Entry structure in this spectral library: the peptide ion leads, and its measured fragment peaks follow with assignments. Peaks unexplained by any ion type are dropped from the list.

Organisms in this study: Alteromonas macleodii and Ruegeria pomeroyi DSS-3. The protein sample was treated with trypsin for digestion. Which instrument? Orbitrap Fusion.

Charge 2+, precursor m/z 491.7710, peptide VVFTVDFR
158.092	9	y1-NH3
171.149	73	a2
173.128	6	TV-CO internal
175.118	34	y1
199.144	26	b2
201.123	7	TV internal
221.128	9	FT-CO internal
231.112	2	FT-H2O internal
249.123	5	FT internal
305.159	11	y2-NH3
316.148	4	TVD internal
322.187	100	y2
420.187	4	y3-NH3
437.213	7	y3
536.282	14	y4
637.328	24	y5
766.381	7	y6-H2O
784.397	75	y6
883.468	5	y7
Certainty: very strong

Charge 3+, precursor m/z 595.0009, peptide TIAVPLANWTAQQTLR
157.133	16	IA-CO internal
158.092	4	y1-NH3
159.092	69	imm(W)
175.119	32	y1
183.149	28	PL-CO internal
185.128	10	IA internal
186.088	5	AN internal
187.144	100	a2
197.129	8	b2-H2O
211.144	22	PL internal
215.139	50	b2
268.165	4	b3-H2O
282.181	15	PLA internal
286.176	47	b3
288.134	4	WT internal
288.202	6	y2
301.129	4	NW internal
357.251	6	a4
385.245	7	b4
389.249	8	y3
396.225	15	PLAN internal
517.309	13	y4
582.304	5	PLANW internal
628.346	6	y5-NH3
645.370	20	y5
690.872	5	y12-H2O 2+
691.365	10	y12-NH3 2+
699.878	9	y12 2+
716.404	51	y6
817.452	46	y7
1003.539	17	y8
1117.576	13	y9
1171.582	6	y10-NH3
1188.617	17	y10
Certainty: very strong

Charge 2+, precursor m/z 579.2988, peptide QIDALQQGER
158.092	8	y1-NH3
159.076	3	DA-CO internal
175.119	34	y1
186.087	4	QG internal
187.071	7	DA internal
214.155	45	a2
224.140	15	b2-H2O
225.123	21	b2-NH3
242.150	6	b2
339.165	15	b3-H2O
340.150	42	b3-NH3
361.182	18	y3
410.202	15	b4-H2O
411.188	27	b4-NH3
428.214	5	b4
472.215	12	y4-NH3
489.241	39	y4
570.294	57	prec-H2O 2+
599.289	5	y5-H2O
600.276	15	y5-NH3
617.300	43	y5
730.385	34	y6
801.428	27	y7
899.424	6	y8-NH3
916.446	100	y8
Certainty: very strong

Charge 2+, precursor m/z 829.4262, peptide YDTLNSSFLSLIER
175.119	31	y1
187.144	28	TL-CO internal
197.128	5	TL-H2O internal
201.123	2	LS internal
202.082	5	NS internal
215.139	11	TL internal
217.082	9	DT internal
228.134	6	LN internal
243.133	2	IE internal
251.103	16	a2
279.098	67	b2
287.135	4	y2-NH3
304.161	17	y2
311.169	2	TLN-H2O internal
312.155	10	DTL-H2O internal
329.182	5	TLN internal
330.165	3	DTL internal
362.134	39	b3-H2O
380.145	56	b3
400.219	2	y3-NH3
417.249	14	y3
444.209	2	DTLN internal
475.219	8	b4-H2O
530.329	12	y4
590.244	2	b5-NH3
617.361	41	y5
730.444	31	y6
877.515	36	y7
946.543	2	y8-H2O
964.545	44	y8
1051.578	70	y9
1147.612	7	y10-H2O
1148.596	21	y10-NH3
1165.620	100	y10
1261.682	7	y11-NH3
1278.708	22	y11
1379.741	11	y12
1494.779	5	y13
Certainty: very strong

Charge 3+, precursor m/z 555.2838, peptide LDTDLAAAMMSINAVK
201.123	33	a2
229.119	26	b2
246.181	16	y2
299.171	22	INA internal
300.153	23	DLA internal
314.098	14	DTD-H2O internal
315.165	29	SIN internal
317.219	21	y3
330.166	22	b3
332.108	20	DTD internal
371.193	15	DLAA internal
386.202	37	SINA internal
398.240	12	INAV internal
401.204	12	TDLA internal
414.235	14	y4-NH3
431.261	40	y4
445.194	21	b4
544.345	25	y5
558.276	11	b5
629.318	21	b6
631.378	100	y6
682.334	14	b7-H2O
700.351	25	b7
753.380	10	b8-H2O
762.417	81	y7
771.386	14	b8
893.454	37	y8
Certainty: very strong